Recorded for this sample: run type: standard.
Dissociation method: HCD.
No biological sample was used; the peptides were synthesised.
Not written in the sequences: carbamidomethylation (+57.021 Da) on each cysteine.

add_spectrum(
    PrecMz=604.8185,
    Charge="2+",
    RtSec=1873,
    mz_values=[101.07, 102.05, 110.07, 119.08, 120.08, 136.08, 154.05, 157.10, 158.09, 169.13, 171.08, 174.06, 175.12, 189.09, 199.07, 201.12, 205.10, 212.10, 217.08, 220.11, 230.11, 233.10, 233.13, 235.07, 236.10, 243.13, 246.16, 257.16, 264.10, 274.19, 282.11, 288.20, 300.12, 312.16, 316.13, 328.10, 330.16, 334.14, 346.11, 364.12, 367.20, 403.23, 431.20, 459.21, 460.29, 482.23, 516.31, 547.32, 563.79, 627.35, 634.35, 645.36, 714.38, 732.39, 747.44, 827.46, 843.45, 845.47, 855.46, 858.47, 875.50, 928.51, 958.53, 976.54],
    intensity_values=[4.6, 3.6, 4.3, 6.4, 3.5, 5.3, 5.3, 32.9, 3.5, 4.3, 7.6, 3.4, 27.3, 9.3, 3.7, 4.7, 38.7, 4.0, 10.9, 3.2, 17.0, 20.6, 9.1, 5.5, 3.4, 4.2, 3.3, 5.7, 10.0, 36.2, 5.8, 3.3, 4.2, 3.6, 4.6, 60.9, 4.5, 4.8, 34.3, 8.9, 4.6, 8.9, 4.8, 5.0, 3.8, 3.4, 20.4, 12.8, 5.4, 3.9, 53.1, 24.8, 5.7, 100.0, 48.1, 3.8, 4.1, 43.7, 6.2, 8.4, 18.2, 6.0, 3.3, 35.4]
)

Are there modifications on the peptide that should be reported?
No reportable modification.

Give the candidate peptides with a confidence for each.
#1 TMTQLSSTLAR (very strong)

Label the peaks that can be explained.
y1: 175.12
y2: 246.16
y4: 460.29
y5: 547.32
y6: 634.35
y7: 747.44
y8: 875.50
y9: 976.54
b2: 233.10
b3: 334.14
y1-17: 158.09
y8-17: 858.47
y9-18: 958.53
b3-18: 316.13
a2: 205.10
imm(Q): 101.07

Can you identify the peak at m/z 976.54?
At m/z 976.54: y9, corresponding to the last 9 residues (TQLSSTLAR), charge 1+.

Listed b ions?
b2 and b3.

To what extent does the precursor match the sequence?
The calculated m/z equals 604.8188; accordingly, the error equals -0.5 ppm.

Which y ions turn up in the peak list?
y1, y2, y4, y5, y6, y7, y8 and y9.